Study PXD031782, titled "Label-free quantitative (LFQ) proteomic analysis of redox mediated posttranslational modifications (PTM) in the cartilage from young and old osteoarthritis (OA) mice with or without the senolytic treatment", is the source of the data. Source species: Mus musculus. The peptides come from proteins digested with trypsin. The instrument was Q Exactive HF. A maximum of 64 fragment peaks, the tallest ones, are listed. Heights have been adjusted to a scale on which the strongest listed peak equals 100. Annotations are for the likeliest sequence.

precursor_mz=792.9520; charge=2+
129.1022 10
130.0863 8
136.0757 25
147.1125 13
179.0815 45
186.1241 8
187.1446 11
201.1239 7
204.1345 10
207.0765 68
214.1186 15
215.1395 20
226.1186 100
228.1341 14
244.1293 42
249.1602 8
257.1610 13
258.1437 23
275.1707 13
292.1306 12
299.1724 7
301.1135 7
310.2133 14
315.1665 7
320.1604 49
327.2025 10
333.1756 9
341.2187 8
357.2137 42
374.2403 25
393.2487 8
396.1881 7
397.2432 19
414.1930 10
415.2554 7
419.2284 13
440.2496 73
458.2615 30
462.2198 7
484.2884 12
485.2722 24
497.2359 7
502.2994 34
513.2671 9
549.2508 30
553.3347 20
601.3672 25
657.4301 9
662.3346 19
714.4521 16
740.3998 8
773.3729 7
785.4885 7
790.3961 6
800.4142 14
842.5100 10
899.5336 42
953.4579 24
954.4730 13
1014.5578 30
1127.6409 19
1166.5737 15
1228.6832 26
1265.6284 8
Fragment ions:
147.1125  y1 +K
275.1707  y2 +Q
374.2403  y3 +V
502.2994  y4 +Q
601.3672  y5 +V
714.4521  y6 +L
785.4885  y7 +A
393.2487  y7 2+
842.5100  y8 +G
899.5336  y9 +G
1014.5578  y10 +D
1127.6409  y11 +L
1228.6832  y12 +T
244.1293  b2 +[Carbamyl]-SI
357.2137  b3 +I
458.2615  b4 +T
800.4142  b8
129.1022  y1-H2O
130.0863  y1-NH3
257.1610  y2-H2O
258.1437  y2-NH3
484.2884  y4-H2O
485.2722  y4-NH3
226.1186  b2-H2O
440.2496  b4-H2O
553.3347  b5-H2O
187.1446  int. IT-CO
215.1395  int. IT
228.1341  int. VQ
299.1724  int. GGAL
301.1135  int. DGGA
327.2025  int. VQV
341.2187  int. LVQ
Top candidate: [Carbamyl]-SIITLDGGALVQVQK (strong)
PTMs: carbamylation on the N-terminus; Chemical formula: C69H121N19O23; Calculated monoisotopic mass: 1583.8883 Da; Precursor error: +0.7 ppm; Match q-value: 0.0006; Residues the ladder does not order: S1-I2